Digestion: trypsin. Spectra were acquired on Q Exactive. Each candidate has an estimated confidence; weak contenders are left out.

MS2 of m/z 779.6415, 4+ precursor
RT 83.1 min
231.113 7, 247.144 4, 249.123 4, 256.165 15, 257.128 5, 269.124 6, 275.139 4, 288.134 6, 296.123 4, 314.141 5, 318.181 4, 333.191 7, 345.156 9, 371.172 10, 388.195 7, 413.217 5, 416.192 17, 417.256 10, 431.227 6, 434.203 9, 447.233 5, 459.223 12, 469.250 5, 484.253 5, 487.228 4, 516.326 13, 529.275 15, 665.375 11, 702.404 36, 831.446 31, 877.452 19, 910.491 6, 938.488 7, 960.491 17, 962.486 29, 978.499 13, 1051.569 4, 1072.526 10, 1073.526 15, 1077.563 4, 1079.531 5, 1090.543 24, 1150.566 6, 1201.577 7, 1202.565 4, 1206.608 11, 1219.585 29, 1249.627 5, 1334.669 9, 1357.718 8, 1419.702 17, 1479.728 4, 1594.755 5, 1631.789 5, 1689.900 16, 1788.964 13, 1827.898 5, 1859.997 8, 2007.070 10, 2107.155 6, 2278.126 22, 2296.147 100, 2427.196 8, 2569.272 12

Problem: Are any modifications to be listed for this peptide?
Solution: None to report.

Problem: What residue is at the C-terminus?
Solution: It is arginine (R).

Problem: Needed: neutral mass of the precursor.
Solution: Neutral mass: 3114.537 Da; formula: (m/z − 1.00728) × 4.

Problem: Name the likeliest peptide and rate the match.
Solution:
  GGFTAIAAMPNTRPVPDTVEQMEWVNKR [99%]

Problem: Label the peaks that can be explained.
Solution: 417.256: y3, 516.326: y4, 702.404: y5, 831.446: y6, 962.486: y7, 1090.543: y8, 1219.585: y9, 1419.702: y11, 1631.789: y13, 1827.898: y15, 2296.147: y19, 2427.196: y20, 1249.627: y21²⁺, 2569.272: y22, 434.203: b5, 1072.526: y8-H2O, 1073.526: y8-NH3, 1201.577: y9-H2O, 1202.565: y9-NH3, 2278.126: y19-H2O, 345.156: b4-H2O, 416.192: b5-H2O, 529.275: b6-H2O, 231.113: int(FT-H2O), 249.123: int(FT), 256.165: int(AIA), 371.172: int(AAMP), 469.250: int(PNTR), 665.375: int(PNTRPV)